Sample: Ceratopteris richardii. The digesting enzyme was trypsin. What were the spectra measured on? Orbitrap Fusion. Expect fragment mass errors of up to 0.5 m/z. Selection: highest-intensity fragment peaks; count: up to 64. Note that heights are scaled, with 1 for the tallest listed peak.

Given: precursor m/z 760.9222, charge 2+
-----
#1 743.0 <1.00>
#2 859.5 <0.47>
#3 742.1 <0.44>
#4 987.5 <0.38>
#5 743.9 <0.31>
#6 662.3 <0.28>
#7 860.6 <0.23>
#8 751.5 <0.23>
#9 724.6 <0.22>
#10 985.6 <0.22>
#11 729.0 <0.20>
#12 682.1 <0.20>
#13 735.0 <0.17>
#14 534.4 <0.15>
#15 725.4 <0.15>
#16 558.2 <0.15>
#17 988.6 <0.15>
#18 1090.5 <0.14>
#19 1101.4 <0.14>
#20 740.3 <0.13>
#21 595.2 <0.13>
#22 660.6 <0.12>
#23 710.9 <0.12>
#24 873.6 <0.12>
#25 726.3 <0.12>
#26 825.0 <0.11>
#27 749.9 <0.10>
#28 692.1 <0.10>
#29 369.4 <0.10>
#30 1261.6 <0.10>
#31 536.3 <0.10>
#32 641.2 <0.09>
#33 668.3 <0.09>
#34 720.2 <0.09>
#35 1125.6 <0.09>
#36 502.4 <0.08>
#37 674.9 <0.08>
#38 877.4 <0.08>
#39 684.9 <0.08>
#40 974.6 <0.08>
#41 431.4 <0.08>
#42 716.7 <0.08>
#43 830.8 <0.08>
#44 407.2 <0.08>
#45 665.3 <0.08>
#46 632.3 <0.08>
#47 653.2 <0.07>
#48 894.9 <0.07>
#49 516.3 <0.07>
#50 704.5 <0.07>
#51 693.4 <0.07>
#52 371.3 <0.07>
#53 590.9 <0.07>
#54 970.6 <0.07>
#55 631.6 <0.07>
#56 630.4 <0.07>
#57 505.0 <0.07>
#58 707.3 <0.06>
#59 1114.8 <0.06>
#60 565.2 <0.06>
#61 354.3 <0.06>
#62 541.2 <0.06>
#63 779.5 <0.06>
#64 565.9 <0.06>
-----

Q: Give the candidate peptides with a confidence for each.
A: SAFDIQPIIEFIK
Chance of being right: 0.99

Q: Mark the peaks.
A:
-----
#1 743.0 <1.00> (n/a)
#2 859.5 <0.47> (y7)
#3 742.1 <0.44> (n/a)
#4 987.5 <0.38> (y8)
#5 743.9 <0.31> (n/a)
#6 662.3 <0.28> (b6)
#7 860.6 <0.23> (y7 13C)
#8 751.5 <0.23> (n/a)
#9 724.6 <0.22> (n/a)
#10 985.6 <0.22> (b9)
#11 729.0 <0.20> (n/a)
#12 682.1 <0.20> (y11 2+)
#13 735.0 <0.17> (n/a)
#14 534.4 <0.15> (b5)
#15 725.4 <0.15> (n/a)
#16 558.2 <0.15> (n/a)
#17 988.6 <0.15> (y8 13C)
#18 1090.5 <0.14> (n/a)
#19 1101.4 <0.14> (n/a)
#20 740.3 <0.13> (n/a)
#21 595.2 <0.13> (n/a)
#22 660.6 <0.12> (n/a)
#23 710.9 <0.12> (n/a)
#24 873.6 <0.12> (n/a)
#25 726.3 <0.12> (n/a)
#26 825.0 <0.11> (n/a)
#27 749.9 <0.10> (n/a)
#28 692.1 <0.10> (n/a)
#29 369.4 <0.10> (n/a)
#30 1261.6 <0.10> (b11)
#31 536.3 <0.10> (y4)
#32 641.2 <0.09> (n/a)
#33 668.3 <0.09> (n/a)
#34 720.2 <0.09> (n/a)
#35 1125.6 <0.09> (n/a)
#36 502.4 <0.08> (n/a)
#37 674.9 <0.08> (n/a)
#38 877.4 <0.08> (n/a)
#39 684.9 <0.08> (n/a)
#40 974.6 <0.08> (n/a)
#41 431.4 <0.08> (n/a)
#42 716.7 <0.08> (n/a)
#43 830.8 <0.08> (n/a)
#44 407.2 <0.08> (y3)
#45 665.3 <0.08> (n/a)
#46 632.3 <0.08> (y5-NH3)
#47 653.2 <0.07> (n/a)
#48 894.9 <0.07> (n/a)
#49 516.3 <0.07> (b5-H2O)
#50 704.5 <0.07> (n/a)
#51 693.4 <0.07> (n/a)
#52 371.3 <0.07> (n/a)
#53 590.9 <0.07> (n/a)
#54 970.6 <0.07> (y8-NH3)
#55 631.6 <0.07> (n/a)
#56 630.4 <0.07> (n/a)
#57 505.0 <0.07> (n/a)
#58 707.3 <0.06> (n/a)
#59 1114.8 <0.06> (b10)
#60 565.2 <0.06> (n/a)
#61 354.3 <0.06> (n/a)
#62 541.2 <0.06> (n/a)
#63 779.5 <0.06> (n/a)
#64 565.9 <0.06> (n/a)
-----

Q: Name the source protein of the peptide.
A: protein disulfide-isomerase (KP509_37G065900, A0A8T2Q9V1), residues 369 to 381.

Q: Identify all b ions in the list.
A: b5, b6, b9, b10 and b11.